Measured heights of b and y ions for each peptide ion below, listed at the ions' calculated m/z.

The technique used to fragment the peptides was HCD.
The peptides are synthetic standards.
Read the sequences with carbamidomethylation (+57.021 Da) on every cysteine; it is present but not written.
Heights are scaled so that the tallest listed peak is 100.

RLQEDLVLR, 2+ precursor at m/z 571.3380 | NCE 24
175.119(31.0) y1
288.203(7.0) y2
427.740(3.0) b7++
484.282(3.0) b8++
500.355(89.0) y4
527.294(12.0) b4
615.382(12.0) y5
642.321(100.0) b5
755.405(3.0) b6
854.473(24.0) b7
872.484(3.0) y7
967.557(38.0) b8
985.568(11.0) y8

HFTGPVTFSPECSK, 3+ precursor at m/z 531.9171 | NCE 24
147.113(10.0) y1
270.632(32.0) b5++
285.135(7.0) b2
310.639(19.0) y5++
320.166(12.0) b6++
354.155(16.0) y6++
370.690(47.0) b7++
394.175(8.0) y3
427.689(17.0) y7++
443.204(41.0) b4
478.213(13.0) y8++
487.740(12.0) b9++
620.271(100.0) y5
639.325(56.0) b6
707.303(80.0) y6
740.373(42.0) b7
854.371(50.0) y7
887.441(9.0) b8
955.419(20.0) y8
974.473(5.0) b9
1054.487(6.0) y9

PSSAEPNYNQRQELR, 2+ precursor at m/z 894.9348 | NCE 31
175.119(23.0) y1
185.092(4.0) b2
272.124(5.0) b3
288.203(45.0) y2
343.161(7.0) b4
417.246(2.0) y3
472.204(18.0) b5
545.304(6.0) y4
553.789(2.0) y8++
659.337(100.0) y10++
683.299(2.0) b7
701.405(1.0) y5
723.858(4.0) y11++
751.337(1.0) b13++
759.376(4.0) y12++
802.892(6.0) y13++
807.879(3.0) b14++
846.408(8.0) y14++
1106.570(2.0) y8
1244.565(3.0) b11
1317.666(8.0) y10
1372.624(1.0) b12
1501.667(24.0) b13
1614.751(9.0) b14

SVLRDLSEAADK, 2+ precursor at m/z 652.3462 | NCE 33
147.113(79.0) y1
187.108(22.0) b2
262.140(100.0) y2
300.192(2.0) b3
333.177(43.0) y3
342.706(2.0) b6++
386.222(2.0) b7++
404.214(43.0) y4
450.743(10.0) b8++
456.293(8.0) b4
486.261(7.0) b9++
502.754(2.0) y9++
533.257(7.0) y5
559.296(7.0) y10++
571.320(17.0) b5
579.293(1.0) b11++
608.830(2.0) y11++
620.289(10.0) y6
684.404(14.0) b6
733.373(6.0) y7
771.436(15.0) b7
848.400(8.0) y8
900.479(76.0) b8
971.516(56.0) b9
1004.501(2.0) y9
1042.553(53.0) b10
1117.585(5.0) y10
1157.580(77.0) b11

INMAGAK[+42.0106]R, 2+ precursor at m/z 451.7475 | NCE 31
175.119(17.0) y1
228.134(73.0) b2
338.184(4.0) y6++
345.224(6.0) y2
359.175(7.0) b3
416.262(6.0) y3
473.283(98.0) y4
544.320(93.0) y5
675.361(100.0) y6
789.404(57.0) y7

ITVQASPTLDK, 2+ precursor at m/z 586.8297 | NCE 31
147.113(4.0) y1
215.139(44.0) b2
262.140(12.0) y2
287.166(4.0) y5++
314.207(1.0) b3
330.682(1.0) y6++
375.224(8.0) y3
430.230(10.0) y8++
442.266(4.0) b4
476.271(3.0) y4
479.764(12.0) y9++
513.303(2.0) b5
530.288(2.0) y10++
573.324(47.0) y5
660.356(50.0) y6
697.388(2.0) b7
731.393(100.0) y7
859.452(67.0) y8
958.520(65.0) y9
1059.568(28.0) y10